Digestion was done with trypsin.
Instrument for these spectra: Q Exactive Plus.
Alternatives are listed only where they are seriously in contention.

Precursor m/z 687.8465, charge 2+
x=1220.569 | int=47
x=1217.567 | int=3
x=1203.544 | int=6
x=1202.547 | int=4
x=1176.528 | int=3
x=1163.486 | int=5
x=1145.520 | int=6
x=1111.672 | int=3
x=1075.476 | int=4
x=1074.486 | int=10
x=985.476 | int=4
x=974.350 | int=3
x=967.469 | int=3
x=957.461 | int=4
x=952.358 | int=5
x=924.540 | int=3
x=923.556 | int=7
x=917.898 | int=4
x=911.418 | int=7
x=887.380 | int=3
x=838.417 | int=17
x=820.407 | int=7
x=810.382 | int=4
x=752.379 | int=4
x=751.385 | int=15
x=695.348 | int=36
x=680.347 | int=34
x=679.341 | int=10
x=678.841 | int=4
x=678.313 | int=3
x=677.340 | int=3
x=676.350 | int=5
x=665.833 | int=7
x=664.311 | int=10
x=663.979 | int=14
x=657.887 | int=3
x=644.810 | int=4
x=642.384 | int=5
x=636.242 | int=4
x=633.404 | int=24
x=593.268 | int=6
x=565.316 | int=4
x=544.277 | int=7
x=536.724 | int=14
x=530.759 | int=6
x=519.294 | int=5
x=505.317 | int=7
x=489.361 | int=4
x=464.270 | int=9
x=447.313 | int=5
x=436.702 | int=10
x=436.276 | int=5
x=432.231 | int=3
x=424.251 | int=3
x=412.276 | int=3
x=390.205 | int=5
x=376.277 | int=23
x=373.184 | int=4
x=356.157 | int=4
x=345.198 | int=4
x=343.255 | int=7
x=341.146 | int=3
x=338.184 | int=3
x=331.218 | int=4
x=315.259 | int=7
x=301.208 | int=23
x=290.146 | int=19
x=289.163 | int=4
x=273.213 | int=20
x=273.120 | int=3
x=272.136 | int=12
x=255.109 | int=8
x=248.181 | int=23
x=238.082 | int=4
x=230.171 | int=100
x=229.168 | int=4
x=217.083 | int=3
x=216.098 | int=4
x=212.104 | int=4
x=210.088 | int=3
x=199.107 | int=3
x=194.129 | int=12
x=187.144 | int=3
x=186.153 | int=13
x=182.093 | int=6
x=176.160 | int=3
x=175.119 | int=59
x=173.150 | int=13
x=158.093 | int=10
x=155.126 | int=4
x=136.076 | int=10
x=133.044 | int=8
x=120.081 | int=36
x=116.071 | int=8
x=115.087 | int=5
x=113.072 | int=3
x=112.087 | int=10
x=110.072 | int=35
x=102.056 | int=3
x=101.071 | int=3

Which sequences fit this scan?
[TMT6plex]-AYTDASFTNR (confident, 99%)

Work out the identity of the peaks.
m/z 230.17: tag ion
m/z 175.12: y1+
m/z 120.08: F immonium
m/z 695.35: y6+
m/z 680.35: b4+
m/z 301.21: b1+
m/z 273.21: a1+
m/z 838.42: b6+
m/z 751.39: b5+
m/z 272.14: y2-NH3+
m/z 112.09: R-NH3 immonium
m/z 136.08: Y immonium
m/z 679.34: precursor-NH3++
m/z 1074.49: y9+
m/z 158.09: y1-NH3+
m/z 464.27: b2+
m/z 820.41: b6-H2O+
m/z 911.42: y8+
m/z 436.28: a2+
m/z 565.32: b3+
m/z 373.18: y3-NH3+
m/z 678.84: precursor-H2O++
m/z 810.38: y7+
m/z 985.48: b7+
m/z 289.16: y2+
m/z 677.34: y6-H2O+
m/z 967.47: b7-H2O+
m/z 678.31: y6-NH3+

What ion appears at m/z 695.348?
At m/z 695.348 the ion is y6+, which denotes the last 6 residues (ASFTNR), charge 1+.

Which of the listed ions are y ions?
y1, y2, y6, y7, y8 and y9.

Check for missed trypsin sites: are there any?
Missed sites: 0.